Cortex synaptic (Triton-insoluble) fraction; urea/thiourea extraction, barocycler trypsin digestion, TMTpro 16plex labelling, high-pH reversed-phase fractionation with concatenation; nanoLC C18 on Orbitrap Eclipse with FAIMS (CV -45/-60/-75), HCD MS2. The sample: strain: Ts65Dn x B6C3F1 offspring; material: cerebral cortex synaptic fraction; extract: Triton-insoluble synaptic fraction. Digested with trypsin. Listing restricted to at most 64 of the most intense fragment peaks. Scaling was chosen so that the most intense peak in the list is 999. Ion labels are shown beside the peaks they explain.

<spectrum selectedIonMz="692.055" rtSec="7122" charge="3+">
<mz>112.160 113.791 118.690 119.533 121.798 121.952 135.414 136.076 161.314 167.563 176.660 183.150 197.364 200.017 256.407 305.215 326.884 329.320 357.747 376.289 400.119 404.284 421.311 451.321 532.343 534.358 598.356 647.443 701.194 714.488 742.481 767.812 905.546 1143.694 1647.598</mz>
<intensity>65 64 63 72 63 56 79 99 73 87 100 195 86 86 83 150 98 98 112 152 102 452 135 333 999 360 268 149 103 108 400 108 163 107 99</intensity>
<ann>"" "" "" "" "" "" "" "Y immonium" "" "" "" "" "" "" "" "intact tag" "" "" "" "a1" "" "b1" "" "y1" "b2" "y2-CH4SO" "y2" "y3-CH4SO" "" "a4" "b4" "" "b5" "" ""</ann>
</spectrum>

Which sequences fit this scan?
(tmtpro)-VQPIYGGTNEIM(ox)K(tmtpro) 0.99

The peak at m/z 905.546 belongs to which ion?
m/z 905.546 is b5: the first 5 residues (VQPIY), charge 1+.